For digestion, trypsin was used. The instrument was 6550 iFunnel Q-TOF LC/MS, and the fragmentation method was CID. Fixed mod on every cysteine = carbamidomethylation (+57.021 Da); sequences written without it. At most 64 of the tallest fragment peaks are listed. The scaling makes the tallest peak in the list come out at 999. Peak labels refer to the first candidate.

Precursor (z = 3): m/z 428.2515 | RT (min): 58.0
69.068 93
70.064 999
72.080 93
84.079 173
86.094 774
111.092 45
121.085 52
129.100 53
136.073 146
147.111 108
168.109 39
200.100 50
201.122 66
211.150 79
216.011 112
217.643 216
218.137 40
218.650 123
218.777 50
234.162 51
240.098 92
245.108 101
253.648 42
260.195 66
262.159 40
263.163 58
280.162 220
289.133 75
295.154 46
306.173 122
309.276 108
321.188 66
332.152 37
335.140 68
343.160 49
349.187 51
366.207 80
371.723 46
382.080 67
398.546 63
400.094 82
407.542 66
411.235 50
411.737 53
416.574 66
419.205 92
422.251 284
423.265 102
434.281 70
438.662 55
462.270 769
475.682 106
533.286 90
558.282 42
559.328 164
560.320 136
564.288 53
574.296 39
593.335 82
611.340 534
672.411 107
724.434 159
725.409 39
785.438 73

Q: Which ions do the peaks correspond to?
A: 147.111: y1, 260.195: y2, 423.265: y3, 611.340: y5, 306.173: y5²⁺, 724.434: y6, 411.235: y7²⁺, 349.187: b3, 462.270: b4, 559.328: b5, 280.162: b5²⁺, 672.411: b6, 253.648: y4-H2O²⁺, 593.335: y5-H2O, 321.188: a3, 422.251: prec-H2O³⁺, 201.122: int(LS), 70.064: P immonium, 84.079: K-NH3 immonium, 86.094: L/I immonium, 136.073: Y immonium, 411.737: y7²⁺+i

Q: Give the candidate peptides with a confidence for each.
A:
1. KGYIPLSTYLK	very high

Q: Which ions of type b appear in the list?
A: b3, b4, b5 and b6.

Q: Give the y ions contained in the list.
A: y1, y2, y3, y5, y6 and y7.

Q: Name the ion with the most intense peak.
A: That peak, m/z 70.064, is P immonium: the immonium ion of proline.

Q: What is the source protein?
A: 60S ribosomal protein L21-2 (L484_007317, W9RQ16, Morus notabilis), residues 22 to 32.